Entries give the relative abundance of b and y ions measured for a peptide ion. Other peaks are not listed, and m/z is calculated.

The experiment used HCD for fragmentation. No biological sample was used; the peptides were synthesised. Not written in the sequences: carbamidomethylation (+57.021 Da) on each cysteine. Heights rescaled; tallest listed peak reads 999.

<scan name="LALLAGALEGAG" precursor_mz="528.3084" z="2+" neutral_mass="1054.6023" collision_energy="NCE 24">
<mz>909.540 871.488 852.519 758.404 723.476 645.320 610.392 574.283 539.355 517.262 482.334 446.225 411.297 333.140 298.213 204.098 185.128 147.076</mz>
<relInt>999 40 250 90 330 280 599 230 180 60 300 370 350 280 549 380 320 330</relInt>
<annotation>"b10" "y10" "b9" "y9" "b8" "y8" "b7" "y7" "b6" "y6" "b5" "y5" "b4" "y4" "b3" "y3" "b2" "y2"</annotation>
</scan>

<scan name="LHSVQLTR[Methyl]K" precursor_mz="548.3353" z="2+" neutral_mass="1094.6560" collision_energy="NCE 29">
<mz>845.520 758.488 659.420 565.309 531.361 491.793 475.283 437.251 423.264 418.277 338.182 251.150 147.113</mz>
<relInt>999 220 180 20 10 490 100 20 20 50 130 679 20</relInt>
<annotation>"y7" "y6" "y5" "b5" "y4" "y8 2+" "b8 2+" "b4" "y7 2+" "y3" "b3" "b2" "y1"</annotation>
</scan>

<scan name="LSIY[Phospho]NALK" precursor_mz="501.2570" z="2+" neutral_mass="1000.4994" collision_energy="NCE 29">
<mz>888.423 801.391 742.317 688.307 671.280 445.277 444.715 401.199 331.234 260.197 201.123 147.113</mz>
<relInt>999 629 40 470 30 60 130 190 40 40 220 70</relInt>
<annotation>"y7" "y6" "b6" "y5" "b5" "y4" "y7 2+" "y6 2+" "y3" "y2" "b2" "y1"</annotation>
</scan>

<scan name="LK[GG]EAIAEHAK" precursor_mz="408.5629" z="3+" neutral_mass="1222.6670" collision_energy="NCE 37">
<mz>868.452 739.410 668.373 556.309 555.289 539.288 485.272 484.251 356.229 355.209 278.148 243.140 218.150 178.108 147.113</mz>
<relInt>130 210 180 420 999 50 260 280 160 769 150 80 370 70 280</relInt>
<annotation>"y8" "y7" "y6" "b4" "y5" "b9 2+" "b3" "y4" "b2" "y3" "y5 2+" "b3 2+" "y2" "y3 2+" "y1"</annotation>
</scan>

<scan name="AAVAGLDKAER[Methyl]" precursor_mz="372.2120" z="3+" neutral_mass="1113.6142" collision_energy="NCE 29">
<mz>873.479 802.442 745.420 632.336 522.296 517.309 486.777 437.243 401.725 389.214 373.214 318.177 316.672 259.158 242.150 189.135 143.081</mz>
<relInt>250 340 70 549 90 340 250 999 679 330 140 60 140 50 110 160 250</relInt>
<annotation>"y8" "y7" "y6" "y5" "y10 2+" "y4" "y9 2+" "y8 2+" "y7 2+" "y3" "y6 2+" "y2" "y5 2+" "y4 2+" "b3" "y1" "b2"</annotation>
</scan>

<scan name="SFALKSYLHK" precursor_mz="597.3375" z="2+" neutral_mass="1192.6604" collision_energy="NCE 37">
<mz>959.567 910.503 888.530 775.446 647.351 634.356 560.319 480.287 419.229 397.256 388.227 306.145 284.172 235.108 147.113</mz>
<relInt>280 50 140 490 460 50 90 120 60 80 80 779 450 999 889</relInt>
<annotation>"y8" "b8" "y7" "y6" "y5" "b6" "y4" "y8 2+" "b4" "y3" "y6 2+" "b3" "y2" "b2" "y1"</annotation>
</scan>

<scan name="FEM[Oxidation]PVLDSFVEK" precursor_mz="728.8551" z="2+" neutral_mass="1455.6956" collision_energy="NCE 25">
<mz>1180.592 1033.556 936.504 837.435 733.359 724.351 655.321 620.275 609.324 590.800 522.292 517.282 424.154 375.224 277.118 276.155 147.113</mz>
<relInt>100 999 50 150 30 120 20 40 60 579 10 50 410 20 190 30 20</relInt>
<annotation>"y10" "y9" "y8" "y7" "b6" "y6" "y11 2+" "b5" "y5" "y10 2+" "y4" "y9 2+" "b3" "y3" "b2" "y2" "y1"</annotation>
</scan>

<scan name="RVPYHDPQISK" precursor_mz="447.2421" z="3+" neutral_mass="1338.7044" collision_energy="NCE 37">
<mz>993.490 865.432 824.426 768.379 687.367 653.352 572.340 516.293 497.249 475.287 433.219 412.717 384.693 353.230 347.229 327.180 286.674 256.177 234.145 177.118 147.113</mz>
<relInt>20 30 10 380 40 120 320 999 210 40 150 20 839 30 160 150 30 360 220 20 150</relInt>
<annotation>"b8" "b7" "y7" "b6" "y6" "b5" "y5" "b4" "b8 2+" "y4" "b7 2+" "y7 2+" "b6 2+" "b3" "y3" "b5 2+" "y5 2+" "b2" "y2" "b3 2+" "y1"</annotation>
</scan>

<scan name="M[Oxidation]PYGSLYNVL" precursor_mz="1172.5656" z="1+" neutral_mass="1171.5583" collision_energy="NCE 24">
<mz>1041.471 1025.530 942.403 928.477 828.360 765.414 665.296 552.212 508.277 465.180 408.159 245.095</mz>
<relInt>999 60 280 170 340 70 230 90 30 60 80 20</relInt>
<annotation>"b9" "y9" "b8" "y8" "b7" "y7" "b6" "b5" "y4" "b4" "b3" "b2"</annotation>
</scan>